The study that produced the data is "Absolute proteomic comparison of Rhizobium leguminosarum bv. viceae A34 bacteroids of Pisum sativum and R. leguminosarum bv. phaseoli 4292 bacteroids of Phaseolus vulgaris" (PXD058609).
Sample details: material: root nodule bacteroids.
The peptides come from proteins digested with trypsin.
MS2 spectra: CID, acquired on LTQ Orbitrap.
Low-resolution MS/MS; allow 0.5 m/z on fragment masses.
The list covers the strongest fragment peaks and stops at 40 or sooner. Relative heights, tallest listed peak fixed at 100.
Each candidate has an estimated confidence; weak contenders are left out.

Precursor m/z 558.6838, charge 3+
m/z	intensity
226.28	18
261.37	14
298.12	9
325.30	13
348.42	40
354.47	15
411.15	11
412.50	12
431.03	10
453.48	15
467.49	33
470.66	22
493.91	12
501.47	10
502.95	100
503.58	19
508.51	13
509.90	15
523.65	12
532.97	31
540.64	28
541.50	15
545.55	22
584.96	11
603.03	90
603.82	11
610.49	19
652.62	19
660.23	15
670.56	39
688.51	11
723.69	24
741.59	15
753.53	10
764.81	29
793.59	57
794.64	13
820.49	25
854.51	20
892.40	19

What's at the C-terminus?
Lysine [K].

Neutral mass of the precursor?
It comes to 1673.030 Da, via (m/z − 1.00728) × 3.

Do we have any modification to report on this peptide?
No modification to report.

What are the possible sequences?
ERPQVPILALSPIIK
ID confidence: 0.99

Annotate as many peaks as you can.
470.66 (y(4)) | 670.56 (y(6)) | 741.59 (y(7)) | 854.51 (y(8)) | 532.97 (y(10)^2) | 610.49 (b(5)) | 354.47 (b(6)^2) | 820.49 (b(7)) | 411.15 (b(7)^2) | 467.49 (b(8)^2) | 502.95 (b(9)^2) | 603.03 (b(11)^2) | 453.48 (y(4)-NH3) | 652.62 (y(6)-H2O) | 493.91 (b(9)-H2O^2)

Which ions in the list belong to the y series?
y4, y6, y7, y8 and y10.